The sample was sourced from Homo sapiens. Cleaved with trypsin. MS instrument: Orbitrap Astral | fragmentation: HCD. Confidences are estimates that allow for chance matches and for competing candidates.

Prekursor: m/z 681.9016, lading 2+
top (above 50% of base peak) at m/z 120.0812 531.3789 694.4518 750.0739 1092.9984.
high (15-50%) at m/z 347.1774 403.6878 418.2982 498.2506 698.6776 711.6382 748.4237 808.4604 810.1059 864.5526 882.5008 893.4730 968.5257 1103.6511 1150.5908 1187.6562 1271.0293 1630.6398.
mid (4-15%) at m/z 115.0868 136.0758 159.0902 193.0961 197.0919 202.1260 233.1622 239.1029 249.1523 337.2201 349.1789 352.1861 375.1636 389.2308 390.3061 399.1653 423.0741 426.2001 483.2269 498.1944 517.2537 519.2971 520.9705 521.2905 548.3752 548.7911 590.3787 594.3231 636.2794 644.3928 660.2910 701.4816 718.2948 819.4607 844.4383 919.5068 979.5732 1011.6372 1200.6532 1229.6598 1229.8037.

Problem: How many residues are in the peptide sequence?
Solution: 9 residues long.

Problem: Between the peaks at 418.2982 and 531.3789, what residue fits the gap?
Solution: Gap of 113.0807 observed, consistent with residue mass 113.0841 for leucine or isoleucine (L/I).

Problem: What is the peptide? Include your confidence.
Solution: [TMTpro]-LLYIGFLGY
Assignment confidence: 0.98

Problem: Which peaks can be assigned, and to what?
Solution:
Imm-F 120.0812
Imm-Y 136.0758
y2 239.1029
y3 352.1861
a1 390.3061
b1 418.2982
b2 531.3789
b3 694.4518
b5 864.5526
b6 1011.6372